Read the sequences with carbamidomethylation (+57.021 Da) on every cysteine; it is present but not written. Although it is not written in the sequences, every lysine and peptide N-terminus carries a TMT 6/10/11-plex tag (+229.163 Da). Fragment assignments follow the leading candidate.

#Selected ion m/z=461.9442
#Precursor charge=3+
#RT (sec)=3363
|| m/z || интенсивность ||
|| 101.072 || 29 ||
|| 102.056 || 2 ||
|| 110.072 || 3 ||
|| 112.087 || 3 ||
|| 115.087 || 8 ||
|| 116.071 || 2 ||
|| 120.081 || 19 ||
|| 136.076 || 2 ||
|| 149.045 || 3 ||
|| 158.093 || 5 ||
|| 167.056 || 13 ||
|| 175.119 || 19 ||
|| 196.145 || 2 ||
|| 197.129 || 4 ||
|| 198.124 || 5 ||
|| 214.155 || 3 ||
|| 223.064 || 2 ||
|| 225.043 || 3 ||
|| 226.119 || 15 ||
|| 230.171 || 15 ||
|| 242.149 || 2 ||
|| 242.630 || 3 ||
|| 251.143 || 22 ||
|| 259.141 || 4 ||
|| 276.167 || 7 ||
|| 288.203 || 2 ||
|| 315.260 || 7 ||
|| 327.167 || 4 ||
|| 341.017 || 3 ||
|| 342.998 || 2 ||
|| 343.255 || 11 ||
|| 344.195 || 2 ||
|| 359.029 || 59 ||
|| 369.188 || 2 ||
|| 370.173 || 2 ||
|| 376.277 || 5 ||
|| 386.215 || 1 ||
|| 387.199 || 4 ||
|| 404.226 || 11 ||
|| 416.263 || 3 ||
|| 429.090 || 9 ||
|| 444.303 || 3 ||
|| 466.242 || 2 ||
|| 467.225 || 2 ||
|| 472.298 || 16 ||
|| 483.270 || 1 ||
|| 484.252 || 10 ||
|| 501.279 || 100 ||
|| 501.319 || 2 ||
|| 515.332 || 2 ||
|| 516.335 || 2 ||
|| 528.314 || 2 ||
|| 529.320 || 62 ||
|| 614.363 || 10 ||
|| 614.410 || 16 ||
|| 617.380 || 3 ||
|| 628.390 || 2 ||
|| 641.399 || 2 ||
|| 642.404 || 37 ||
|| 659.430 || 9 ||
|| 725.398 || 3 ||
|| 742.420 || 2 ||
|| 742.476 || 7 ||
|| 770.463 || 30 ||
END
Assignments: 175.12 (y1+); 276.17 (y2+); 404.23 (y3+); 501.28 (y4+); 251.14 (y4++); 614.36 (y5+); 742.42 (y6+); 343.26 (b1+); 472.30 (b2+); 529.32 (b3+); 642.40 (b4+); 770.46 (b5+); 158.09 (y1-NH3+); 259.14 (y2-NH3+); 386.22 (y3-H2O+); 387.20 (y3-NH3+); 483.27 (y4-H2O+); 484.25 (y4-NH3+); 242.63 (y4-NH3++); 725.40 (y6-NH3+); 315.26 (a1+); 444.30 (a2+); 501.32 (a3+); 614.41 (a4+); 198.12 (int PQ-CO); 214.16 (int LQ-CO); 226.12 (int PQ); 242.15 (int LQ); 327.17 (int PQT); 101.07 (Imm-Q); 102.06 (Imm-E); 112.09 (Imm-R-NH3); 230.17 (cleaved tag)
Likeliest peptide: IEGLQIPQTR (99%)
Mods: only the fixed ones
Calculated monoisotopic mass: 1382.8085 Da
Mass error: +1.7 ppm
Explained intensity: 72%
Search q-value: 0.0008
Protein match: Collagen type VI alpha 3 chain (COL6A3, A0A669BIT2)
Protein's organism: Oreochromis niloticus
Neutral mass: 1382.811 Da
Order taken from the database: none

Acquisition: Derived from Oreochromis niloticus niloticus. Sample conditions: fraction: 5. The digesting enzyme was trypsin. MS2 spectra: HCD, acquired on Q Exactive.